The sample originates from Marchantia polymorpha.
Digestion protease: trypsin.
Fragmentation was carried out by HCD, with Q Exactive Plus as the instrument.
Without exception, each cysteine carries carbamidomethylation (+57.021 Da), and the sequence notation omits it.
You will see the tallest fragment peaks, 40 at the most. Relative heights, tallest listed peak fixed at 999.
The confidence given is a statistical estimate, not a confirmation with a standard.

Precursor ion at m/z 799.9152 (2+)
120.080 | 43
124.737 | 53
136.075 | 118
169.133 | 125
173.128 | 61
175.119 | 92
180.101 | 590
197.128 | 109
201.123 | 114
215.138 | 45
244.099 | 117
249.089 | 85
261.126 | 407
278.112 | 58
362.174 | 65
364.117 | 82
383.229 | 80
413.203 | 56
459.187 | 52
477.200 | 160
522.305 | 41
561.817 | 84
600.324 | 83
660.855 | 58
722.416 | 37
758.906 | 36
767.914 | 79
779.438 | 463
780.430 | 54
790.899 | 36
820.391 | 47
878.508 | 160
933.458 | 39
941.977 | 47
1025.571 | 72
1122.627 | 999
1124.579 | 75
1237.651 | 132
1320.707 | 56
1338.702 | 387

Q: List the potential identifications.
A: IM[Oxidation]TDPFVGSLTFVR
Assignment confidence: near certain, 99%

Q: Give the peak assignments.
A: 120.080 = imm F | 173.128 = internal-SL-CO | 175.119 = y(1) | 197.128 = b(2)-CH4SO | 201.123 = internal-SL | 215.138 = internal-LT | 249.089 = internal-M[Oxidation]T | 261.126 = b(2) | 362.174 = b(3) | 364.117 = internal-M[Oxidation]TD | 413.203 = b(4)-CH4SO | 459.187 = b(4)-H2O | 477.200 = b(4) | 522.305 = y(4) | 561.817 = y(10) 2+ | 660.855 = y(12)-H2O 2+ | 722.416 = y(6) | 767.914 = p-CH4SO 2+ | 779.438 = y(7) | 820.391 = b(7) | 878.508 = y(8) | 1025.571 = y(9) | 1122.627 = y(10) | 1237.651 = y(11) | 1338.702 = y(12)